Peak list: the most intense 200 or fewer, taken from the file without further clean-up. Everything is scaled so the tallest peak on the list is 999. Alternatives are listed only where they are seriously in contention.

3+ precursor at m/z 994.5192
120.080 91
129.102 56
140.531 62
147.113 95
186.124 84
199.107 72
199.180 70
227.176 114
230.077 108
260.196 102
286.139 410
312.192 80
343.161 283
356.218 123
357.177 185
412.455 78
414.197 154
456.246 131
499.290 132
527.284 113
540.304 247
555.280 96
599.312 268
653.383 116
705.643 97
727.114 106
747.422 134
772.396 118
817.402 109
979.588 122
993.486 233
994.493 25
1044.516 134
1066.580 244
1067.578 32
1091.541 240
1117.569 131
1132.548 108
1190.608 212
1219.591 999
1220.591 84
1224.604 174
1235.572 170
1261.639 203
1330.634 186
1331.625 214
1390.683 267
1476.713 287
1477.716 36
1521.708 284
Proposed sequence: [+57.0215]-LGDLAPTLLDLLNVEQPEDMTGESLIK
Conf.: very low
Runners-up: LGD[+57.0215]LAPTLLDLLNVEQPEDMTGESLIK - very low
The peaks do not settle the modification site.
Precursor neutral mass: 2980.536 Da
Assigned peaks (top candidate): 147.113 [y1], 260.196 [y2], 747.422 [y7], 1219.591 [y11], 343.161 [b3], 456.246 [b4], 527.284 [b5], 1066.580 [b10], 129.102 [y1-H2O], 1330.634 [y12-NH3], 499.290 [a5], 286.139 [internal-GDL], 312.192 [internal-PTL], 357.177 [internal-VEQ], 540.304 [internal-PTLLD], 1067.578 [b10 M+1], 1220.591 [y11 M+1]

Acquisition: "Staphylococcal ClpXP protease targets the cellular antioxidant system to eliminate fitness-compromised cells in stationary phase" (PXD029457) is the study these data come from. The sample was sourced from Staphylococcus aureus. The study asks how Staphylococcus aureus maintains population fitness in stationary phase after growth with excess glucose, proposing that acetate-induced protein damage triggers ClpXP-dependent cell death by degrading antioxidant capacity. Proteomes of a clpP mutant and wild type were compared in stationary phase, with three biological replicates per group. Proteins were cut into peptides with trypsin. Data were collected on Orbitrap Fusion Lumos.